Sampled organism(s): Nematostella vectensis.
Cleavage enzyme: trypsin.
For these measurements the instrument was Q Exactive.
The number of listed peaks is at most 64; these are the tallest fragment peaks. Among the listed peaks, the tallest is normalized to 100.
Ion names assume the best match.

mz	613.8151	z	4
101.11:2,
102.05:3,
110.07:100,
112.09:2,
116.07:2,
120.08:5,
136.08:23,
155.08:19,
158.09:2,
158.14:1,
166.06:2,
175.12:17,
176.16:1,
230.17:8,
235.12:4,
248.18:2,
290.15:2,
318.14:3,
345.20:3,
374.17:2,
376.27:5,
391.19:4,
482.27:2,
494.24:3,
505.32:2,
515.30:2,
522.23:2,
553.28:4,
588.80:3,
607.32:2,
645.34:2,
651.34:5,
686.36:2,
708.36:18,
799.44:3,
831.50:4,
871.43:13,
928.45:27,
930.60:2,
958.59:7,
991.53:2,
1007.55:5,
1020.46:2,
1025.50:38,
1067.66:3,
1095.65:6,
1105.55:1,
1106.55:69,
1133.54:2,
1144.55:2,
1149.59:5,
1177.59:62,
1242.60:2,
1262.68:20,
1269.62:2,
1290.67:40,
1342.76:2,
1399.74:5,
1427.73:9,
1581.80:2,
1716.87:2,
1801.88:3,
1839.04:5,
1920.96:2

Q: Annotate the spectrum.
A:
  175.12 y1
  391.19 y3
  651.34 y5
  708.36 y6
  871.43 y7
  928.45 y8
  1025.50 y9
  345.20 b1
  831.50 b3
  991.53 b4
  1106.55 b5
  1177.59 b6
  1290.67 b7
  1427.73 b8
  1581.80 b10
  1801.88 b12
  158.09 y1-NH3
  374.17 y3-NH3
  1144.55 y10-H2O
  1149.59 a6
  1262.68 a7
  1399.74 a8
  155.08 internal PG
  235.12 internal HP
  318.14 internal PGY
  522.23 internal PGYGF
  102.05 imm. E
  110.07 imm. H
  112.09 imm. R-NH3
  120.08 imm. F
  136.08 imm. Y
  230.17 intact tag

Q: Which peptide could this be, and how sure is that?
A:
1) [TMT6plex]-DK[TMT6plex]EC[Carbamidomethyl]DAIHPGYGFLSER | secure, 99%

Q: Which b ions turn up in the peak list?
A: b1, b3, b4, b5, b6, b7, b8, b10 and b12.

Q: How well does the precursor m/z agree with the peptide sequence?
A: That is an error of +2.2 ppm, since the calculated m/z is 613.8137.

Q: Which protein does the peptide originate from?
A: Pyruvate carboxylase (NEMVEDRAFT_v1g159334, A7RIZ0), residues 68 to 84.

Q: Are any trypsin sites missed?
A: Cleavage was missed after K2, for a total of 1.